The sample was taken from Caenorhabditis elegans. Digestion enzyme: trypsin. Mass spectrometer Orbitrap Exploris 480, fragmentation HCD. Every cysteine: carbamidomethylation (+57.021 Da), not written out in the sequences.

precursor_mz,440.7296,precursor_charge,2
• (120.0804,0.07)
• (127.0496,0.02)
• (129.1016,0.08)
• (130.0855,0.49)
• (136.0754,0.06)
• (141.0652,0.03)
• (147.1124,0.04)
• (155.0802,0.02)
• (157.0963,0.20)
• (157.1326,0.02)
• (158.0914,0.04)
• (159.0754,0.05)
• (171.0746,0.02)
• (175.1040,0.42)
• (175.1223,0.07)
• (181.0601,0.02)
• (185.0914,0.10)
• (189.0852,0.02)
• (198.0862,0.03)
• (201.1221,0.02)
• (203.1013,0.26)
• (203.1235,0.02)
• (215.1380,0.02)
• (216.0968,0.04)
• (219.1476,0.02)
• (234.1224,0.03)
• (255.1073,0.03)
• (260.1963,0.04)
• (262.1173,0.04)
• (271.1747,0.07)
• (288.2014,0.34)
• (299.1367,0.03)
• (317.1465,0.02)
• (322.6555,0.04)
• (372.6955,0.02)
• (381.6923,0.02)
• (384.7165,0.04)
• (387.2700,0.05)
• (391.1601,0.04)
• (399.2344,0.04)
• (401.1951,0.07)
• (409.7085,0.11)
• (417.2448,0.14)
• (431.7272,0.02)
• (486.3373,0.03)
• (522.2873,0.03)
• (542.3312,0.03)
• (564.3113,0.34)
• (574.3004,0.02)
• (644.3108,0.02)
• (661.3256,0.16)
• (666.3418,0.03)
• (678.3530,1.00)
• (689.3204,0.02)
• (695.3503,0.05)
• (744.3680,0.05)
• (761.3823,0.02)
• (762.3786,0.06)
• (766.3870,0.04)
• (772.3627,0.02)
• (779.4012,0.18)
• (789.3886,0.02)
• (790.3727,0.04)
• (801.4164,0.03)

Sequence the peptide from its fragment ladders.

The precursor at m/z 440.7296 with charge 2+ has a neutral mass of 879.445 Da.

The y ladder begins at 19.018 (water plus a proton) and is read from the C-terminus:
y2 288.2014: +269.1836 = perhaps L/I + R (order unknown)
y3 417.2448: +129.0434 = E
y4 564.3113: +147.0665 = F
y5 678.3530: +114.0417 = N
y6 779.4012: +101.0482 = T
Between the last y ion and the whole peptide (MH+): 101.05 = T

b ions read from the N-terminal end; the starting point is a proton (1.007):
b2 203.1013: +202.0940 = perhaps A + M, or T + T (order unknown)
b3 317.1465: +114.0452 = N

Together the steps give TTNFE[gap 269.1836], with each open stretch written as its mass.

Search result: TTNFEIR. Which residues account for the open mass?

269.1836: IR, 269.185 by calculation
Calculated mass 879.445 Da; observed 879.445 Da.

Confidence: very strong, 99%
Annotated peaks: 678.3530: y5 | 288.2014: y2 | 564.3113: y4 | 203.1013: b2 | 779.4012: y6 | 661.3256: y5-NH3 | 417.2448: y3 | 185.0914: b2-H2O | 120.0804: F immonium | 271.1747: y2-NH3 | 762.3786: y6-NH3 | 399.2344: y3-H2O | 391.1601: internal-NFE | 262.1173: internal-NF | 216.0968: internal-TN | 158.0914: y1-NH3 | 198.0862: internal-TN-H2O | 234.1224: internal-NF-CO | 299.1367: b3-H2O | 761.3823: y6-H2O | 381.6923: y6-NH3 2+ | 431.7272: p-H2O 2+ | 317.1465: b3